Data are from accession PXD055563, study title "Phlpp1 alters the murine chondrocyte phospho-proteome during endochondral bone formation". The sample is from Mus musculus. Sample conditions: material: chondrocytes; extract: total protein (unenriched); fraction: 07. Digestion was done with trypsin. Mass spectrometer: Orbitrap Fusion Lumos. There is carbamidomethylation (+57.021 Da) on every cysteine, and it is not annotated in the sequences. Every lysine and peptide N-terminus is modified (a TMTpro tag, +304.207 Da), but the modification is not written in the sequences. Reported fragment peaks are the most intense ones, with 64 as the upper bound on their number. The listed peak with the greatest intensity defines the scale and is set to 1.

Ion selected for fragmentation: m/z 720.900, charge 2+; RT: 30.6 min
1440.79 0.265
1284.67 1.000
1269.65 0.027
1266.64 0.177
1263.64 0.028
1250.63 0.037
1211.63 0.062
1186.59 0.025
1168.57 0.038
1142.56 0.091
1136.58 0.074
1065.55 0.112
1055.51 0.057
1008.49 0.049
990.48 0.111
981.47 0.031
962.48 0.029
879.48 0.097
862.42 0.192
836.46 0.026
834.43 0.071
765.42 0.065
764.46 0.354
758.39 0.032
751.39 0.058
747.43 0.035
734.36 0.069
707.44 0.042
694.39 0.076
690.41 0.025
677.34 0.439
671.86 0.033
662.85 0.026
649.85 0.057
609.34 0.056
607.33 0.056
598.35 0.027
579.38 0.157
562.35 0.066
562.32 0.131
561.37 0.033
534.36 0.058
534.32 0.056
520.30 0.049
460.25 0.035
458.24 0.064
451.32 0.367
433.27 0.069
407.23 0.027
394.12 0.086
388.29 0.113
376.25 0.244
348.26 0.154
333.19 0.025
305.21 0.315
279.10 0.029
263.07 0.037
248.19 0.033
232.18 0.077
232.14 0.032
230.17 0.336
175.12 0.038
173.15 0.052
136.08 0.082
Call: AGEDGQQK
Est. probability: 0.99
Mods: only the fixed ones
Theoretical neutral mass: 1439.7866 Da
Intensity explained: 50%
Bonds covered: 7 of 7
Precursor neutral mass: 1439.785 Da
Annotated peaks:
- 677.34: b4
- 451.32: y1
- 764.46: y4
- 305.21: tag ion
- 1440.79: precursor
- 376.25: b1
- 862.42: b6
- 579.38: y2
- 348.26: a1
- 562.32: b3
- 1065.55: y7
- 990.48: b7
- 879.48: y5
- 834.43: a6
- 734.36: b5
- 433.27: b2
- 562.35: y2-NH3
- 534.32: a3
- 707.44: y3
- 747.43: y4-NH3
- 561.37: y2-H2O
- 962.48: a7
- 690.41: y3-NH3